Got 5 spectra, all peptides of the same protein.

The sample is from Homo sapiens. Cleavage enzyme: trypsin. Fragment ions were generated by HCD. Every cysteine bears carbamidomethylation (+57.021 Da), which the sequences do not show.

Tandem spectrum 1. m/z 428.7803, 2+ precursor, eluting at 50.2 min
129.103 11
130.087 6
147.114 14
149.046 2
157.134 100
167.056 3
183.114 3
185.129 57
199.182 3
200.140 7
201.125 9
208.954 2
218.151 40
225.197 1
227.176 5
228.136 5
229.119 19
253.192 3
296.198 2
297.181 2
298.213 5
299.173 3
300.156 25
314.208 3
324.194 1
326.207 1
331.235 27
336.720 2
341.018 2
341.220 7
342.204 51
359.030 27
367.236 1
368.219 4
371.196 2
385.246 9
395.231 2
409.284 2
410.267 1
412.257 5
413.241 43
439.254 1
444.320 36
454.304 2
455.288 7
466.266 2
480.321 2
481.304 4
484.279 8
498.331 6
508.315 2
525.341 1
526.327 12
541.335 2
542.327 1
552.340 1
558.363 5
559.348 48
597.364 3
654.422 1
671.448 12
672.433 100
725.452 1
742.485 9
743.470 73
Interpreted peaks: y1+ = 147.114, y2+ = 218.151, y3+ = 331.235, y4+ = 444.320, y5+ = 559.348, y6+ = 672.433, y6++ = 336.720, y7+ = 743.470, b2+ = 185.129, b3+ = 298.213, b4+ = 413.241, b5+ = 526.327, y1-H2O+ = 129.103, y1-NH3+ = 130.087, y2-H2O+ = 200.140, y2-NH3+ = 201.125, y3-NH3+ = 314.208, b4-H2O+ = 395.231, b5-H2O+ = 508.315, a2+ = 157.134, a4+ = 385.246, a5+ = 498.331, internal LL-CO = 199.182, internal LL = 227.176, internal IN[+0.9840] = 229.119, internal AIN[+0.9840] = 300.156, internal IN[+0.9840]L = 342.204, internal IN[+0.9840]LL = 455.288
Best candidate: LAIN[+0.9840]LLAK (secure)

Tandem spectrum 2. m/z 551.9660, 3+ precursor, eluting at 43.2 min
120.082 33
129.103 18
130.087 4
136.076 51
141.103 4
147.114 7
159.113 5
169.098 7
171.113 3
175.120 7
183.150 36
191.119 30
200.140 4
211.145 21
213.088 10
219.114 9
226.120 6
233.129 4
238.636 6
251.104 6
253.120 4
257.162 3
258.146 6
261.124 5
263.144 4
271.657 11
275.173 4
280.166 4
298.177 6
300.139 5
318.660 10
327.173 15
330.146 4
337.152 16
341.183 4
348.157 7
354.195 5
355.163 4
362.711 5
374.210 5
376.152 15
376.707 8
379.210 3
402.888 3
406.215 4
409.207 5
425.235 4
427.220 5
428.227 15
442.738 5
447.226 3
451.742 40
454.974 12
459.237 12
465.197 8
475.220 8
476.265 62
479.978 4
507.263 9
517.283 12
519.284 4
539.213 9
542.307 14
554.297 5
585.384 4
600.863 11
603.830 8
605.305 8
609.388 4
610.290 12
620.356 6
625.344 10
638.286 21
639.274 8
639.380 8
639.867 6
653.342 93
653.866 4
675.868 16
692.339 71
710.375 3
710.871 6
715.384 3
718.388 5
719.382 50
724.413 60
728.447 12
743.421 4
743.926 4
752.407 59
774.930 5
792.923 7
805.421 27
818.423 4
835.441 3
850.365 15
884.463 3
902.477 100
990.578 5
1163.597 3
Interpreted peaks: y1+ = 175.120, y3+ = 379.210, y4+ = 476.265, y4++ = 238.636, y5+ = 605.305, y6+ = 692.339, y7+ = 805.421, y8+ = 902.477, y8++ = 451.742, b4+ = 428.227, b5++ = 263.144, b6+ = 653.342, b6++ = 327.173, b7+ = 752.407, b7++ = 376.707, b8++ = 425.235, y4-NH3+ = 459.237, y8-H2O+ = 884.463, y8-H2O++ = 442.738, b6-NH3++ = 318.660, a6+ = 625.344, a7+ = 724.413, internal PL-CO = 183.150, internal PL = 211.145, internal PQ = 226.120, internal PLS-H2O = 280.166, internal PLS = 298.177, internal PLSE = 427.220, F immonium = 120.082
Best candidate: N[+0.9840]RVGPQVPLSEPGFR (secure)

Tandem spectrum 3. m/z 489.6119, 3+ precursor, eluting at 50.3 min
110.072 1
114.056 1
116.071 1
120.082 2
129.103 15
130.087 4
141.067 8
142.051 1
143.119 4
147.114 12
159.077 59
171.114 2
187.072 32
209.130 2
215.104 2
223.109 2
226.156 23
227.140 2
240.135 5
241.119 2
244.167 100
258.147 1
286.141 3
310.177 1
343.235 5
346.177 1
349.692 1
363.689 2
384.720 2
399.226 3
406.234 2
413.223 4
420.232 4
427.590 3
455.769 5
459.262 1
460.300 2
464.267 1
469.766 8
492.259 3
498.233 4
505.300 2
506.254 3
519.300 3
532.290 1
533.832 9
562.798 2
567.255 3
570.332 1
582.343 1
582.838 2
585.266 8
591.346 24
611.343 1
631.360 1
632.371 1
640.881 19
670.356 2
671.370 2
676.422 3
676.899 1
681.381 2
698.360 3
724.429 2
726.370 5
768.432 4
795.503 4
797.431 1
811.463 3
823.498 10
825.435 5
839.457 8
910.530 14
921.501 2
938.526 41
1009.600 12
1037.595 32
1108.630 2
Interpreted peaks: y1+ = 147.114, y2+ = 244.167, y3+ = 343.235, y8++ = 460.300, y9++ = 533.832, y10++ = 591.346, y11++ = 640.881, y11+++ = 427.590, b2+ = 187.072, b3+ = 286.141, b9++ = 506.254, b10++ = 562.798, y1-H2O+ = 129.103, y1-NH3+ = 130.087, y2-H2O+ = 226.156, y2-NH3+ = 227.140, y10-H2O++ = 582.343, y10-NH3++ = 582.838, y11-NH3++ = 632.371, a2+ = 159.077, a3+ = 258.147, internal AV-CO = 143.119, internal AV = 171.114, internal VD = 215.104, internal DFLR = 532.290, H immonium = 110.072, F immonium = 120.082
Best candidate: DAVDFLRGHLVPK (secure)

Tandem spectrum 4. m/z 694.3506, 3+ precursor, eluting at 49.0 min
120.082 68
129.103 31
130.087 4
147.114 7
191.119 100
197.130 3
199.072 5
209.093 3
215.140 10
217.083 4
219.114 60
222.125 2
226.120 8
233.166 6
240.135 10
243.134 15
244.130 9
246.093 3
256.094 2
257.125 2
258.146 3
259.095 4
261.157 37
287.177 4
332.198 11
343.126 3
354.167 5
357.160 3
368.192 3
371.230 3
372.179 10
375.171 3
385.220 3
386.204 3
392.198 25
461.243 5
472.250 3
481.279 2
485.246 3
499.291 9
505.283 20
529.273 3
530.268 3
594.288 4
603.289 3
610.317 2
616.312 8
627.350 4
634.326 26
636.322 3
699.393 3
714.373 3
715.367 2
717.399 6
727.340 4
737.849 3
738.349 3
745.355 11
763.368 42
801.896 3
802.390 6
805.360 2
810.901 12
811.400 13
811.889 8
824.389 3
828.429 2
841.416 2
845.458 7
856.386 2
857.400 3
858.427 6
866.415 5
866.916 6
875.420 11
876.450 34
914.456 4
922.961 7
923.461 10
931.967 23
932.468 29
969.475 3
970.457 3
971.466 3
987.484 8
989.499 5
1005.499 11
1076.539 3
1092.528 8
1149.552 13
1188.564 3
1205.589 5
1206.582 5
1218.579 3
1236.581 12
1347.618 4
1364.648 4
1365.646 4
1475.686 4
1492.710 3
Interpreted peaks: y1+ = 147.114, y2+ = 261.157, y3+ = 392.198, y4+ = 505.283, y5+ = 634.326, y6+ = 763.368, y7+ = 876.450, y8+ = 1005.499, y9+ = 1092.528, y10+ = 1149.552, y11+ = 1236.581, y12+ = 1364.648, y13+ = 1492.710, y14++ = 810.901, y15++ = 875.420, y16++ = 931.967, b2+ = 219.114, b3+ = 332.198, b4+ = 461.243, b6+ = 717.399, b7+ = 845.458, b9+ = 989.499, b10+ = 1076.539, b11+ = 1205.589, b11++ = 603.289, y1-H2O+ = 129.103, y1-NH3+ = 130.087, y2-NH3+ = 244.130, y3-NH3+ = 375.171, y5-H2O+ = 616.312, y6-H2O+ = 745.355, y8-H2O+ = 987.484, y11-H2O+ = 1218.579, y12-NH3+ = 1347.618, y13-NH3+ = 1475.686, y13-H2O++ = 737.849, y13-NH3++ = 738.349, y14-H2O++ = 801.896, y14-NH3++ = 802.390, y15-H2O++ = 866.415, y15-NH3++ = 866.916, y16-H2O++ = 922.961, y16-NH3++ = 923.461, b6-H2O+ = 699.393, b7-NH3+ = 828.429, b10-NH3++ = 530.268, b11-NH3+ = 1188.564, b11-H2O++ = 594.288, a2+ = 191.119, internal SE-H2O = 199.072, internal LE-CO = 215.140, internal SE = 217.083, internal EK-H2O = 240.135, internal LE = 243.134, internal MN = 246.093, internal QQ = 257.125, internal EK = 258.146, internal EE = 259.095, internal ELE-H2O = 354.167, internal EKQ-H2O = 368.192, internal LEK = 371.230, internal ELE = 372.179, internal KQQ = 385.220, internal EKQ = 386.204, internal KQQS = 472.250, internal LEKQ = 499.291, F immonium = 120.082, y14++ M+1 = 811.400, y16++ M+1 = 932.468, b11+ M+1 = 1206.582, y12+ M+1 = 1365.646
Best candidate: AFLEKQQSGSELEELMNK (secure)

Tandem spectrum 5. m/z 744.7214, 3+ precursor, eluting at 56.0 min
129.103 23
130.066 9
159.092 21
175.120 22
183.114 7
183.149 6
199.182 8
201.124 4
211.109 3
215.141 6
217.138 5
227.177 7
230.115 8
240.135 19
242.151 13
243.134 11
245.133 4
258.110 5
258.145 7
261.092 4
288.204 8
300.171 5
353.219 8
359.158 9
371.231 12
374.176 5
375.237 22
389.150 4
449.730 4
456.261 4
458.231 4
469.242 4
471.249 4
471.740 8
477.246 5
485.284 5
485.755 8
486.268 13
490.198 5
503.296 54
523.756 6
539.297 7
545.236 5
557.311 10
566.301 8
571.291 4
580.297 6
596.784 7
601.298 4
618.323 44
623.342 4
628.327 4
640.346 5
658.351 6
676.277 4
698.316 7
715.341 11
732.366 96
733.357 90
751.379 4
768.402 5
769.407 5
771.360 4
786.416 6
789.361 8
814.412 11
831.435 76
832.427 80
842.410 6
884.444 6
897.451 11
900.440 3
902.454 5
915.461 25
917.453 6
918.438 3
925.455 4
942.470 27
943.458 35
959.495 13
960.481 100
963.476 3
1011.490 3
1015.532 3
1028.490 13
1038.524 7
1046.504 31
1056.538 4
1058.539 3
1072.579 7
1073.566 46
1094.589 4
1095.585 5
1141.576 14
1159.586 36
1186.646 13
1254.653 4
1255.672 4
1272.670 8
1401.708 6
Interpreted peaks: y1+ = 175.120, y2+ = 288.204, y3+ = 375.237, y4+ = 503.296, y5+ = 618.323, y6+ = 732.366, y7+ = 831.435, y8+ = 960.481, y9+ = 1073.566, y10+ = 1186.646, b2+ = 258.145, b3+ = 371.231, b4+ = 557.311, b6+ = 786.416, b7+ = 915.461, b7++ = 458.231, b8+ = 1046.504, b8++ = 523.756, b9+ = 1159.586, b9++ = 580.297, b10+ = 1272.670, b11+ = 1401.708, y4-H2O+ = 485.284, y4-NH3+ = 486.268, y5-NH3+ = 601.298, y6-NH3+ = 715.341, y7-NH3+ = 814.412, y8-H2O+ = 942.470, y8-NH3+ = 943.458, y8-H2O++ = 471.740, y9-NH3+ = 1056.538, b2-H2O+ = 240.135, b3-H2O+ = 353.219, b4-H2O+ = 539.297, b5-H2O+ = 640.346, b6-H2O+ = 768.402, b7-H2O+ = 897.451, b8-H2O+ = 1028.490, b9-H2O+ = 1141.576, b9-H2O++ = 571.291, b10-H2O+ = 1254.653, b10-NH3++ = 628.327, internal SL-H2O = 183.114, internal LL-CO = 199.182, internal SL = 201.124, internal LQ[+0.9840]-CO = 215.141, internal ML-CO = 217.138, internal LL = 227.177, internal TQ = 230.115, internal LQ[+0.9840] = 243.134, internal ML = 245.133, internal QE = 258.110, internal EM = 261.092, internal IW = 300.171, internal TQE = 359.158, internal EML = 374.176, internal QEM = 389.150, internal TQEM = 490.198, internal WTQE = 545.236, W immonium = 159.092
Best candidate: EKIWTQEMLLQ[+0.9840]VNDQSLR (probable); alternatively EKIWTQEMLLQVN[+0.9840]DQSLR (outside chance)

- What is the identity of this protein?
  Epidermal growth factor receptor kinase substrate 8-like protein 2 (EPS8L2, Q9H6S3).

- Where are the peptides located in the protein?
  EKIWTQEMLLQVNDQSLR (85-102), NRVGPQVPLSEPGFR (222-236), LAINLLAK (323-330), DAVDFLRGHLVPK (375-387), AFLEKQQSGSELEELMNK (686-703).

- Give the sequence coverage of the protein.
  A total of 72 of 715 residues (10%).